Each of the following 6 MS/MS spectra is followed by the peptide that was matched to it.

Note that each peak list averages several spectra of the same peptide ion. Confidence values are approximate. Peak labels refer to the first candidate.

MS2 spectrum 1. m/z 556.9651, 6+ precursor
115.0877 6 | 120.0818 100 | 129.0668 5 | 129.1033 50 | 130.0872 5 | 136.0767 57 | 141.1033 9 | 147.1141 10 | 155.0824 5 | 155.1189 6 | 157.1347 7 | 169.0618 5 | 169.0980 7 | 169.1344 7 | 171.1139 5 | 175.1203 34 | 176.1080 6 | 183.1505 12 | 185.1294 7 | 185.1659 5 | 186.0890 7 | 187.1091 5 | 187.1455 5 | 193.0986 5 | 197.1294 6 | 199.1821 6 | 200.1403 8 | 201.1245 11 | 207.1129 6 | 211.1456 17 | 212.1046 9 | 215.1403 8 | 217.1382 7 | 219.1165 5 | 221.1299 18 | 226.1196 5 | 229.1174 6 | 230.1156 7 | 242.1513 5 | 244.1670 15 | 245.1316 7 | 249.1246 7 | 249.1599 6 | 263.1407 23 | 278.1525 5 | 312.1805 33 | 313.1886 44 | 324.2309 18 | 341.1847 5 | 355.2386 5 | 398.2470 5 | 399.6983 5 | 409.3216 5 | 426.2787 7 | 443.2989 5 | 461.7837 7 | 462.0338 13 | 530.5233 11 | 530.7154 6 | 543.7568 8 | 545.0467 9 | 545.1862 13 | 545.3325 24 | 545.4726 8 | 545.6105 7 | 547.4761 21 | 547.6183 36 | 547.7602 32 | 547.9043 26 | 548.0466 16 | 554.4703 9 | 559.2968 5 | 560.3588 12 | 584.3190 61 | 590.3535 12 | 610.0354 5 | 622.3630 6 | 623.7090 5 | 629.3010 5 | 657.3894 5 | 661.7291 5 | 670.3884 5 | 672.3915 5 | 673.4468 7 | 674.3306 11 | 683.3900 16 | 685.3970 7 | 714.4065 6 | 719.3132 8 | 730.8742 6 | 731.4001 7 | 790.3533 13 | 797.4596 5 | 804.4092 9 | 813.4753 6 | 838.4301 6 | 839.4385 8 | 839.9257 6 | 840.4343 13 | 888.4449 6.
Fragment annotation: 175.1203 y1 +R; 674.3306 y11^2; 730.8742 y12^2 +I; 804.4092 y13^2 +F; 839.9257 y14^2 +A; 888.4449 y15^2 +P; 245.1316 b2 +FP; 461.7837 b8-H2O^2; 242.1513 internal IGA; 398.2470 internal IGAR; 120.0818 F immonium; 136.0767 Y immonium
Likeliest peptide: FPNKIINIHHSFLPAFIGARPYHQAYER
Conf.: 90%

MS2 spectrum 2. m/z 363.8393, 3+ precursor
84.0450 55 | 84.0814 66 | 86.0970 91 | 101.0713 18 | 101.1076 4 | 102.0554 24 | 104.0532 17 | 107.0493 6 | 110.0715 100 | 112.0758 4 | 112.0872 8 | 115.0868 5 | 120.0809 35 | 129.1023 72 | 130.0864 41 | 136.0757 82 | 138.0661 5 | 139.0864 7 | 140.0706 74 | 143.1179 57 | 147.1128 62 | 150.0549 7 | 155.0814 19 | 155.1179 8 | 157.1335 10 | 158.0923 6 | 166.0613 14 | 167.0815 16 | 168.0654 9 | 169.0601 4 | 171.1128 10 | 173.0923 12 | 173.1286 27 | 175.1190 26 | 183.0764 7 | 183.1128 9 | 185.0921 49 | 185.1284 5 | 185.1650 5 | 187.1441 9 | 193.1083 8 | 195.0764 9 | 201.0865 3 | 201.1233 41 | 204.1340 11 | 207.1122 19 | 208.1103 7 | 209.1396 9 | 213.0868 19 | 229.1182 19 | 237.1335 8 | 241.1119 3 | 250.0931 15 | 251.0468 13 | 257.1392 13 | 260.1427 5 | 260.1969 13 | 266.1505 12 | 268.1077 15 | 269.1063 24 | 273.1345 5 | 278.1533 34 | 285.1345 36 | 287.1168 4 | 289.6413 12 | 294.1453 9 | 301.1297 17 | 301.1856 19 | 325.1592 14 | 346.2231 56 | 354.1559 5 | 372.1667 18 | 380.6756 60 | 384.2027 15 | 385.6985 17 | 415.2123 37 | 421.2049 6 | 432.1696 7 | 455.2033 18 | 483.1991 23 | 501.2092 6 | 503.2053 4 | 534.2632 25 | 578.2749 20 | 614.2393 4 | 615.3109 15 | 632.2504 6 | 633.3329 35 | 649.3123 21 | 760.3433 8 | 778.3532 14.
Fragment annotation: 147.1128 y1 +K; 278.1533 y2 +M; 415.2123 y3 +H; 208.1103 y3^2; 578.2749 y4 +Y; 289.6413 y4^2; 649.3123 y5 +A; 325.1592 y5^2; 778.3532 y6 +E; 213.0868 b2 +E(-18.01)T; 129.1023 y1-H2O; 130.0864 y1-NH3; 260.1427 y2-H2O; 760.3433 y6-H2O; 380.6756 y6-H2O^2; 195.0764 b2-H2O; 294.1453 b3-H2O; 84.0450 a1; 185.0921 a2; 372.1667 internal AYH; 432.1696 internal YHM; 501.2092 internal EAYH; 503.2053 internal AYHM; 84.0814 K-NH3 immonium; 101.1076 K immonium; 102.0554 E immonium; 104.0532 M immonium; 110.0715 H immonium; 136.0757 Y immonium
Likeliest peptide: E(-18.01)TVEAYHMK
Conf.: 99%

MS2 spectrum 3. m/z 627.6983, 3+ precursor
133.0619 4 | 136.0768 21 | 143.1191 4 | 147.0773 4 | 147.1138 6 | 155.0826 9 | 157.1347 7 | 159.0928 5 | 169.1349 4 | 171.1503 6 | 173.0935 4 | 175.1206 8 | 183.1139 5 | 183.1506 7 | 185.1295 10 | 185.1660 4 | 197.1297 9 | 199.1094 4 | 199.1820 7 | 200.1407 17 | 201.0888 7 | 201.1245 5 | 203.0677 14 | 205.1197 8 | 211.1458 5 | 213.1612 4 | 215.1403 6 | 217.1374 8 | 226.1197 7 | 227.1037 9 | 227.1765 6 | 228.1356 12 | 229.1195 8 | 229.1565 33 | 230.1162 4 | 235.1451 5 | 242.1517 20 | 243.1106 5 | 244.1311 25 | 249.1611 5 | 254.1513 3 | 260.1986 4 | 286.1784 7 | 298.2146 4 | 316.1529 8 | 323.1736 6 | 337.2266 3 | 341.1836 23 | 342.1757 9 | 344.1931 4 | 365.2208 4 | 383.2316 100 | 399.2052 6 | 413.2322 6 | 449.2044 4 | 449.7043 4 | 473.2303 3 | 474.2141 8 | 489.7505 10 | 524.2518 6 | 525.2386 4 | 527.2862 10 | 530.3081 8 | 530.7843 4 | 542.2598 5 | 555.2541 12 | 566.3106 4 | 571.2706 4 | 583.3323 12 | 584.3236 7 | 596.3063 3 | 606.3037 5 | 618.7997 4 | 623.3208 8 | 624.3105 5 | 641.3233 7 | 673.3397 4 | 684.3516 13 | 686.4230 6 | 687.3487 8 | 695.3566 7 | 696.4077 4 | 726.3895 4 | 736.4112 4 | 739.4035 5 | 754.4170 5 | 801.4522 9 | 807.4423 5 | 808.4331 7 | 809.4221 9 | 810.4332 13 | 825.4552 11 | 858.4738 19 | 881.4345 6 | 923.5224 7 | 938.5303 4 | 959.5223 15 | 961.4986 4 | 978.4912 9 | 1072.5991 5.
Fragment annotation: 147.1138 y1 +K; 260.1986 y2 +L; 686.4230 y7; 801.4522 y8 +N(+0.98); 858.4738 y9 +G; 959.5223 y10 +T; 1072.5991 y11 +L; 242.1517 b3 +GAL; 696.4077 b9; 337.2266 b4-H2O
Likeliest peptide: GALLGAGVGLLTGN(+0.98)GVNGVLK
Conf.: 85%

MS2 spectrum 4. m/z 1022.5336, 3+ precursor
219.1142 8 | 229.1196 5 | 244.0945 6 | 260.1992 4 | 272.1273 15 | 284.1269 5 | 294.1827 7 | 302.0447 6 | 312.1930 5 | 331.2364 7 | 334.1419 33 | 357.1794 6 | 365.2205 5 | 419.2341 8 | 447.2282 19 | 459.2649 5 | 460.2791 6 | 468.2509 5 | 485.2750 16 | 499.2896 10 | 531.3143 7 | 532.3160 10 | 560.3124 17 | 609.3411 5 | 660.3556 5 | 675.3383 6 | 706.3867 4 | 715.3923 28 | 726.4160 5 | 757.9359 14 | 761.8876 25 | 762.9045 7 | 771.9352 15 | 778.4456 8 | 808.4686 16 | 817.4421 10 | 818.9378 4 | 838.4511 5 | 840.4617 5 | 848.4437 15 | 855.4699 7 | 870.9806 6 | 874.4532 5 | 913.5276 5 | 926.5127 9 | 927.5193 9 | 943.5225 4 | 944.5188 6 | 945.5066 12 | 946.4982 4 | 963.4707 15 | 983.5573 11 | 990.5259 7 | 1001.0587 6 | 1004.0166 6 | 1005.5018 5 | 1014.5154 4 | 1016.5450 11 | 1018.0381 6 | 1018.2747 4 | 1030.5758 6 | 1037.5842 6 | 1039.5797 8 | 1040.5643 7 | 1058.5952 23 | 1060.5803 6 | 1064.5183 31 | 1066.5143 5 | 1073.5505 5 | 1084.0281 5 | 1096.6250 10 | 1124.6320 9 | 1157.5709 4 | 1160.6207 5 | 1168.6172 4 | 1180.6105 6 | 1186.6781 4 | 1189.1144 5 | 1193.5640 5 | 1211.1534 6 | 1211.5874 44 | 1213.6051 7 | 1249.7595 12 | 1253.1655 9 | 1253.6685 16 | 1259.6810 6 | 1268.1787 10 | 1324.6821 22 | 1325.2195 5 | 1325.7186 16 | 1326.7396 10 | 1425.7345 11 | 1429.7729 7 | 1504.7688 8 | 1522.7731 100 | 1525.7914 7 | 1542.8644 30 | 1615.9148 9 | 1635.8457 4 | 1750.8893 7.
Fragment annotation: 260.1992 y2 +IK; 331.2364 y3 +A; 460.2791 y4 +E; 531.3143 y5 +A; 660.3556 y6 +E; 848.4437 y8 +ST; 963.4707 y9 +D; 1064.5183 y10 +T; 1211.5874 y11 +F; 1324.6821 y12 +L; 219.1142 b2 +FA; 1193.5640 y11-H2O; 1504.7688 y14-CH4SO; 1016.5450 parent-H2O^3; 272.1273 internal AEA
Likeliest peptide: FAALLQEGAIKQNIPM(+15.99)LFTDSTEAEAIK
Conf.: 90%

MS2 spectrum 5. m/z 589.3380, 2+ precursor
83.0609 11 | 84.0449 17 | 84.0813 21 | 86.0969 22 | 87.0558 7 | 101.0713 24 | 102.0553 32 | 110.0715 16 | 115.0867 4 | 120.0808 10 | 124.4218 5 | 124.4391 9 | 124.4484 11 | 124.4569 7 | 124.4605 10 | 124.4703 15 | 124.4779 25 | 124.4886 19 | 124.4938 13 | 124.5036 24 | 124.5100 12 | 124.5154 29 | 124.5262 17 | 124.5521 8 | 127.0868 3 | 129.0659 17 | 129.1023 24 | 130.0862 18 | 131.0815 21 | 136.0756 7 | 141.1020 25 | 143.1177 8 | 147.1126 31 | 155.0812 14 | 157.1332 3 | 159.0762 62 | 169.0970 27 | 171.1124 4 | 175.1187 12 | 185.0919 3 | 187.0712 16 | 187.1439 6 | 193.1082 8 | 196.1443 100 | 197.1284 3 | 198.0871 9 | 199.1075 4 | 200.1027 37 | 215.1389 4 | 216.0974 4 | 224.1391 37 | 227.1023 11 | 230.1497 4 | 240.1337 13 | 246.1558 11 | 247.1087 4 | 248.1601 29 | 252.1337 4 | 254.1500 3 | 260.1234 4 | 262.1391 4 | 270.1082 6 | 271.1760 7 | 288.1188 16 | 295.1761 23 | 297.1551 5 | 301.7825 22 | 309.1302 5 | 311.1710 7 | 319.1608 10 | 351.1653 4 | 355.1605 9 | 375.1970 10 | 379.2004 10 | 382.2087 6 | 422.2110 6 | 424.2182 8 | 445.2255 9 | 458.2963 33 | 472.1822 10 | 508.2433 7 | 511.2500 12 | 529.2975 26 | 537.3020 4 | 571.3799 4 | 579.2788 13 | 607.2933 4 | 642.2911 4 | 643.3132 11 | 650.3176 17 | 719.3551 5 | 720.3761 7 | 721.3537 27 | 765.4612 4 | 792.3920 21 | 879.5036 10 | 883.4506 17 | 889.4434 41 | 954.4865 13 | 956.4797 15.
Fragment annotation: 147.1126 y1 +K; 248.1601 y2 +T; 458.2963 y4 +PL; 571.3799 y5 +L; 765.4612 y7 +GH; 879.5036 y8 +N; 129.0659 b2 +GA; 200.1027 b3 +A; 607.2933 b7; 720.3761 b8 +L; 129.1023 y1-H2O; 130.0862 y1-NH3; 230.1497 y2-H2O; 101.0713 a2; 84.0813 K-NH3 immonium; 86.0969 L/I immonium; 87.0558 N immonium; 110.0715 H immonium
Likeliest peptide: GAAVNGHLPLTK
Conf.: 99%

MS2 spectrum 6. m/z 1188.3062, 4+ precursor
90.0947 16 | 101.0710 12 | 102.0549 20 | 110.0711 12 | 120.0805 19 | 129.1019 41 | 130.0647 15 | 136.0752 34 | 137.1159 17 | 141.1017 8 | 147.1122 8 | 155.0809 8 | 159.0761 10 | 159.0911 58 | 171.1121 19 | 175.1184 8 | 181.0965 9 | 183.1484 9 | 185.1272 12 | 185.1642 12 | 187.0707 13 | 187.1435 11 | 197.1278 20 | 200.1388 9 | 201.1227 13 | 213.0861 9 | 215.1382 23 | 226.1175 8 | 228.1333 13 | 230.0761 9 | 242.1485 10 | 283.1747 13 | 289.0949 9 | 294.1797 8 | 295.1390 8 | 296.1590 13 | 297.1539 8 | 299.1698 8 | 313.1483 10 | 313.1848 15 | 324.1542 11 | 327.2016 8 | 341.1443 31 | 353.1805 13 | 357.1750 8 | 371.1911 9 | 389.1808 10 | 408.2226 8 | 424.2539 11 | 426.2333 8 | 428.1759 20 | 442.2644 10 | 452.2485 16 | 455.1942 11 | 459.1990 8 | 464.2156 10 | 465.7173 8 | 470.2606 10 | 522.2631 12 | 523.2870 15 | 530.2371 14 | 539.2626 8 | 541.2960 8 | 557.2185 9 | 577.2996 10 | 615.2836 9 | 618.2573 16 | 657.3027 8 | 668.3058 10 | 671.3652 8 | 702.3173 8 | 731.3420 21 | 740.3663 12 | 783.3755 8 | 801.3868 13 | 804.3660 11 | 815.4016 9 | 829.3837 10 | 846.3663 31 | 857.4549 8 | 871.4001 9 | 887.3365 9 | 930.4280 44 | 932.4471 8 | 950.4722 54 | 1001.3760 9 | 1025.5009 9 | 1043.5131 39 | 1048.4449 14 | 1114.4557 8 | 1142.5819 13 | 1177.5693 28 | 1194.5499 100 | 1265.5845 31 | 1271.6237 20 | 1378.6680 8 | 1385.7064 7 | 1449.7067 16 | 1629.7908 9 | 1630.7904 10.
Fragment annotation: 147.1122 y1 +K; 294.1797 y2 +F; 408.2226 y3 +N; 539.2626 y4 +M; 668.3058 y5 +E; 950.4722 y8 +PGK; 1629.7908 y14; 815.4016 y14^2; 187.0707 b2 +GE; 615.2836 b6; 702.3173 b7 +S; 801.3868 b8 +V; 930.4280 b9 +E; 465.7173 b9^2; 1043.5131 b10 +L; 522.2631 b10^2; 1142.5819 b11 +V; 1271.6237 b12 +E; 129.1019 y1-H2O; 783.3755 b8-H2O; 1025.5009 b10-H2O; 159.0761 a2; 283.1747 internal PGK; 324.1542 internal PEP; 341.1443 internal PDQ; 357.1750 internal DQL; 389.1808 internal KEM; 657.3027 internal PGKEMN; 101.0710 Q immonium; 102.0549 E immonium; 120.0805 F immonium; 136.0752 Y immonium; 159.0911 W immonium; 1630.7904 y14 M+1
Likeliest peptide: GEWGKGSVELVEIPTN(+0.98)DETN(+0.98)DN(+0.98)IVAYWTPDQLPEPGKEMNFK
Conf.: 90%

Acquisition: The sample was prepared from Escherichia coli. For these spectra the fragmentation method was HCD.